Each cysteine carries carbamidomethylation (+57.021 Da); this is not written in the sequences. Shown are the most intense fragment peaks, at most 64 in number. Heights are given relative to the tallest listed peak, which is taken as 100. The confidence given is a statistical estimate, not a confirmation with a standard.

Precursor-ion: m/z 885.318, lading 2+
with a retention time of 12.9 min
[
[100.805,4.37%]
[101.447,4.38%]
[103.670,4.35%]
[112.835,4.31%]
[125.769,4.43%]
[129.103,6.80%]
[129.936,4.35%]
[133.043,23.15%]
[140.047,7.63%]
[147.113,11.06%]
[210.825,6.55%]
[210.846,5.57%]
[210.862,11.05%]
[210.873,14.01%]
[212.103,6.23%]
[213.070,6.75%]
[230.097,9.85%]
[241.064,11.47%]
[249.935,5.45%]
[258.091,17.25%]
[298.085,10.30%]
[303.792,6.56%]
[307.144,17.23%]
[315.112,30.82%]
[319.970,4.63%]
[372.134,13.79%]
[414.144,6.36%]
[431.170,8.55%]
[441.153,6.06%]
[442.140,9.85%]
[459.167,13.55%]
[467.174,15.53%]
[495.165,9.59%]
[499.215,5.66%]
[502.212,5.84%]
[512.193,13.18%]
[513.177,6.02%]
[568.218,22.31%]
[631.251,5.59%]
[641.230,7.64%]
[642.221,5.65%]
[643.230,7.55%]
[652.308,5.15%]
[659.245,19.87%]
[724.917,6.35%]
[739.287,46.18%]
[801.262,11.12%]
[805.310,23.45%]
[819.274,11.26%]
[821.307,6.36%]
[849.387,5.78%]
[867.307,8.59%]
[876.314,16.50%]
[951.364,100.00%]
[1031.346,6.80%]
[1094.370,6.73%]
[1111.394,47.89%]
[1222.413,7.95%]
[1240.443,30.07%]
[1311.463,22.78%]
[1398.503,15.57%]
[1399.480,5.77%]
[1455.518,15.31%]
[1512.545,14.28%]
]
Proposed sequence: CPGGSAECPDGNTCCK
Certainty: 99%
Precursor neutral mass: 1768.621 Da
Ion assignments:
mz,ion
129.103,y1-H2O
133.043,a1
147.113,y1
212.103,int PGG
230.097,a2
258.091,b2
307.144,y2
315.112,b3
372.134,b4
431.170,a5
441.153,b5-H2O
459.167,b5
467.174,y3
499.215,int PGGSAE
512.193,b6-H2O
568.218,y4
631.251,a7
641.230,b7-H2O
659.245,b7
739.287,y6
801.262,b8-H2O
805.310,y15^2+
819.274,b8
876.314,parent-H2O^2+
951.364,y8
1031.346,b10
1094.370,y9-NH3
1111.394,y9
1222.413,y10-H2O
1240.443,y10
1311.463,y11
1398.503,y12
1455.518,y13
1512.545,y14

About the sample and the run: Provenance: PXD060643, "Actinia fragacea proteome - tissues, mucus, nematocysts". The sample was sourced from Actinia fragacea. Sample conditions: extract: SDT buffer protein extract, trypsin digest. Cleavage enzyme: trypsin. MS instrument: Q Exactive HF | fragmentation: HCD.